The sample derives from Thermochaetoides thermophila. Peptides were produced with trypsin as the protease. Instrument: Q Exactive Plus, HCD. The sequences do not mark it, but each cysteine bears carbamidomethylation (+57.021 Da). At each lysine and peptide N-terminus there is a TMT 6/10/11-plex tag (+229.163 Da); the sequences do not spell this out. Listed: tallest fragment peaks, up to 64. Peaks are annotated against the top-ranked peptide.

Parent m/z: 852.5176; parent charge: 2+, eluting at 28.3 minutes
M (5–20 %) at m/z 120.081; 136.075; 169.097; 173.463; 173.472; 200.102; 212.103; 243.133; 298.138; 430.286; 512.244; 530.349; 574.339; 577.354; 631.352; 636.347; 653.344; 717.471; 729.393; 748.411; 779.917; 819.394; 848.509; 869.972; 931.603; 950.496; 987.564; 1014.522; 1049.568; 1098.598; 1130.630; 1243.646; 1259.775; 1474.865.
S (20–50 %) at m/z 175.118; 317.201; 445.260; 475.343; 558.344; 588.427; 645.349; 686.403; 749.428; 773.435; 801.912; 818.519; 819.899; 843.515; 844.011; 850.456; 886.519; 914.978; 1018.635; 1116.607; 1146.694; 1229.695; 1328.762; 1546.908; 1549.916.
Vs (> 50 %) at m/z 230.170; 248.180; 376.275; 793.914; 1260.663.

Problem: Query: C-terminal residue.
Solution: Lysine, i.e. K.

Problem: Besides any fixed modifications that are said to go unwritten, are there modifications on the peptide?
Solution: The answer is no.

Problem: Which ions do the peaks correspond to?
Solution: 376.275 (y1) | 475.343 (y2) | 588.427 (y3) | 717.471 (y4) | 818.519 (y5) | 931.603 (y6) | 1018.635 (y7) | 1146.694 (y8) | 1259.775 (y9) | 317.201 (b1) | 445.260 (b2) | 558.344 (b3) | 686.403 (b4) | 773.435 (b5) | 886.519 (b6) | 987.564 (b7) | 1116.607 (b8) | 1229.695 (b9) | 1328.762 (b10) | 1098.598 (b8-H2O) | 530.349 (a3) | 843.515 (p-H2O^2) | 844.011 (p-NH3^2) | 243.133 (int. EL) | 230.170 (cleaved tag)

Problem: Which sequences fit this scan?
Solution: SQIQSLTELVK
Match confidence: confident
Alternative assignments: none

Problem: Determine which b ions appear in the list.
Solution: b1, b2, b3, b4, b5, b6, b7, b8, b9 and b10.

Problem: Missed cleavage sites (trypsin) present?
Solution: Missed sites: 0.

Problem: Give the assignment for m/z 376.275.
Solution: Identity of m/z 376.275: y1 - the last residue (K), charge 1+.

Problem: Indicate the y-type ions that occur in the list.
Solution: y1, y2, y3, y4, y5, y6, y7, y8 and y9.